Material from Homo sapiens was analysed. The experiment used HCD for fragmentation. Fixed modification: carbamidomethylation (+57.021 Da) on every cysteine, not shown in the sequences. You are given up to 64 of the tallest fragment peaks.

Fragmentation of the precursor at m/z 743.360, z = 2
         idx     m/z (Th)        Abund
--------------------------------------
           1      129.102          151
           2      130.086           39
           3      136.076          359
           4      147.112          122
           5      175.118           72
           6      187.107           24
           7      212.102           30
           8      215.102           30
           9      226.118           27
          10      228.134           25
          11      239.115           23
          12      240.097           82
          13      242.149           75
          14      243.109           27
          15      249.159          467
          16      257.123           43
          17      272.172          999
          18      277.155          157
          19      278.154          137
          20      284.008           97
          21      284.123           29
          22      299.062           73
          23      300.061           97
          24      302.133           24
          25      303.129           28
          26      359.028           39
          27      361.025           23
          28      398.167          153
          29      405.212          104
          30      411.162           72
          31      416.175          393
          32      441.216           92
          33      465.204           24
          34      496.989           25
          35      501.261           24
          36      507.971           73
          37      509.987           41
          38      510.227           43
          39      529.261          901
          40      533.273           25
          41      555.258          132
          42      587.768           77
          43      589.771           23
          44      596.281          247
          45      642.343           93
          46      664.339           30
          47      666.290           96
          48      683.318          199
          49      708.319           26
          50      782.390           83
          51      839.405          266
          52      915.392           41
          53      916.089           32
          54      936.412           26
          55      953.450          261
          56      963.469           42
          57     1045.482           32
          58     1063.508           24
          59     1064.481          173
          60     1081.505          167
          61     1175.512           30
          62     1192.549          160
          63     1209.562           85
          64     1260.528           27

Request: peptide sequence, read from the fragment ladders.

From precursor m/z 743.360 and charge 2+, the neutral mass comes to 1484.705 Da.

Beginning at water plus a proton (19.018), read the y ions from the C-terminus:
y1 147.112: +128.094 = K
y2 278.154: +131.042 = M
y3 441.216: +163.062 = Y
y4 555.258: +114.042 = N
y5 683.318: +128.060 = Q
y6 782.390: +99.072 = V
y7 839.405: +57.015 = G
y8 953.450: +114.045 = N
y9 1081.505: +128.055 = Q
y10 1209.562: +128.057 = Q
Last y ion to whole peptide (MH+): 276.15 = a gap, perhaps L/I + Y

The b ladder begins at 1.007 (a proton) and is read from the N-terminus:
b2 277.155: +276.148 = a gap, perhaps L/I + Y
b3 405.212: +128.057 = Q
b4 533.273: +128.061 = Q

These singly charged ions give only part of the sequence: [276.148 Da]QQNGVQNYMK.

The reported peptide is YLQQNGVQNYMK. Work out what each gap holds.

276.148 Da is YL, whose residues add up to 276.147.
Calculated mass 1484.708 Da; observed 1484.705 Da.

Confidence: 99%
What each peak is:
147.112,y1 +K
278.154,y2 +M
441.216,y3 +Y
555.258,y4 +N
683.318,y5 +Q
782.390,y6 +V
839.405,y7 +G
953.450,y8 +N
1081.505,y9 +Q
1209.562,y10 +Q
277.155,b2 +YL
405.212,b3 +Q
533.273,b4 +Q
129.102,y1-H2O
130.086,y1-NH3
666.290,y5-NH3
936.412,y8-NH3
1064.481,y9-NH3
1192.549,y10-NH3
249.159,a2
228.134,internal VQ
242.149,internal LQ
243.109,internal QN
257.123,internal QQ
136.076,immonium Y